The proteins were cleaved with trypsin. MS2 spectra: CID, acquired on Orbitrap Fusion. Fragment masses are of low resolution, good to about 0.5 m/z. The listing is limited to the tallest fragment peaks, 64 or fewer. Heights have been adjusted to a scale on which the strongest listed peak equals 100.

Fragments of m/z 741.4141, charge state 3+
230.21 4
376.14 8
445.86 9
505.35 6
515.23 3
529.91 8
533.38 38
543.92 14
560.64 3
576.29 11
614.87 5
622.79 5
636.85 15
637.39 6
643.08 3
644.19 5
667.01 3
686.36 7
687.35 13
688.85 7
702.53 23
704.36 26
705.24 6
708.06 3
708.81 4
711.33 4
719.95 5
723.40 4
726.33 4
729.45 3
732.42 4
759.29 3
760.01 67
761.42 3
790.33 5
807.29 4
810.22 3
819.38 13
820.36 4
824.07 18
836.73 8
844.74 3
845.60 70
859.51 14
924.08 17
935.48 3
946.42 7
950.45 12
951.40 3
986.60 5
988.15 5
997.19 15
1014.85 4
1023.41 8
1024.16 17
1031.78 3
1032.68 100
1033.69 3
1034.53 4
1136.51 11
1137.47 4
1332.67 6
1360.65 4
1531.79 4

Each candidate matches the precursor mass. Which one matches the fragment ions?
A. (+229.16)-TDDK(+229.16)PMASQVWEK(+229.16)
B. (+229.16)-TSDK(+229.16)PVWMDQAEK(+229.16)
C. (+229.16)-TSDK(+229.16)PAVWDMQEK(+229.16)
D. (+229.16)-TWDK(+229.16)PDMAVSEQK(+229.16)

B, that is, (+229.16)-TSDK(+229.16)PVWMDQAEK(+229.16). For the b and y ions, the match counts are 8 for A, 20 for B, 12 for C and 12 for D.

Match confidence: 0.99
Annotated peaks:
  376.14 y1
  445.86 b4^2+
  505.35 y2
  515.23 b3-18
  533.38 b3
  543.92 b6^2+
  576.29 y3
  636.85 b7^2+
  667.01 y9^2+
  686.36 y4-18
  687.35 y4-17
  702.53 b8^2+
  704.36 y4
  705.24 y4 iso1
  760.01 b9^2+
  819.38 y5
  820.36 y5 iso1
  824.07 b10^2+
  845.60 y10^2+
  859.51 b11^2+
  924.08 b12^2+
  946.42 y12^2+
  950.45 y6
  951.40 y6 iso1
  1136.51 y7
  1137.47 y7 iso1
  1332.67 y9